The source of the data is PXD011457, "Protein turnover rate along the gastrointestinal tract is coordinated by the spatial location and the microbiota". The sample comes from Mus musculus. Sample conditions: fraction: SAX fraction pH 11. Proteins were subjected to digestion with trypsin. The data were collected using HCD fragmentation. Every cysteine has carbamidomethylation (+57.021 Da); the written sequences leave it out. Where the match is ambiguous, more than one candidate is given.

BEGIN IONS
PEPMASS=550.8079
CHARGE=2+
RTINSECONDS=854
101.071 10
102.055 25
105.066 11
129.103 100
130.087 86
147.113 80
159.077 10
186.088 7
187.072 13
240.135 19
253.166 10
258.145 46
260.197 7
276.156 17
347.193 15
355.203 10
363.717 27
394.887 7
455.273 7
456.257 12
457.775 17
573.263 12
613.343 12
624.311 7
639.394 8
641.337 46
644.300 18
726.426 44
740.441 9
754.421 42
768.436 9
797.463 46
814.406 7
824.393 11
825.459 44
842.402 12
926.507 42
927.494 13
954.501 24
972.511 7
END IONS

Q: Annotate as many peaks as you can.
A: y1-H2O at 129.10 | y1-NH3 at 130.09 | y1 at 147.11 | y2-H2O at 258.15 | b6 at 641.34 | a8 at 797.46 | a7 at 726.43 | b8 at 825.46 | b7 at 754.42 | a9 at 926.51 | E immonium at 102.06 | b9 at 954.50 | y8++ at 457.78 | y2 at 276.16 | y3 at 347.19 | b2 at 187.07 | b4 at 456.26 | a6 at 613.34 | Q immonium at 101.07 | a2 at 159.08 | internal-LRGQ at 455.27 | b6-NH3 at 624.31 | internal-GQ at 186.09

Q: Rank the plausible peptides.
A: GELRGQLAEK
Match probability: 99%

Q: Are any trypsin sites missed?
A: 1 skipped, after R4.

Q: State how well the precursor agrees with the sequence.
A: The error is +2.4 ppm relative to the theoretical m/z of 550.8066.